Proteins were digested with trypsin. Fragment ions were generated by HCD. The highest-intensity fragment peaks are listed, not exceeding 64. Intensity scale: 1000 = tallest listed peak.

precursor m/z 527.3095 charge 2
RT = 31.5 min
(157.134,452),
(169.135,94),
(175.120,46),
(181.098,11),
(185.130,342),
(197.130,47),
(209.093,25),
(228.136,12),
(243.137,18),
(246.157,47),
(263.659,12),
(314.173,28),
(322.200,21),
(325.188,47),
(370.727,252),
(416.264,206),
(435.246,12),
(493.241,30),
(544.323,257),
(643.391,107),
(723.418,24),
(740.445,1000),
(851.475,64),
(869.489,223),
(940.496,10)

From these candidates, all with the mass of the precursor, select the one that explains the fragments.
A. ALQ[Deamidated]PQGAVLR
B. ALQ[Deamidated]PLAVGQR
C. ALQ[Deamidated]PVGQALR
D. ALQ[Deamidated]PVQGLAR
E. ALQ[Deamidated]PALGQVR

ALQ[Deamidated]PVQGLAR, choice D.

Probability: 99%
Peak annotations: y7 (740.445), a2 (157.134), b2 (185.130), y5 (544.323), y7^2+ (370.727), y8 (869.489), y4 (416.264), y6 (643.391), internal PV-CO (169.135), internal PV (197.130), internal PVQ (325.188), y2 (246.157), y1 (175.120), b3 (314.173), y7-NH3 (723.418), y6^2+ (322.200), internal LQ[Deamidated] (243.137), internal VQ (228.136), y8^2+ (435.246)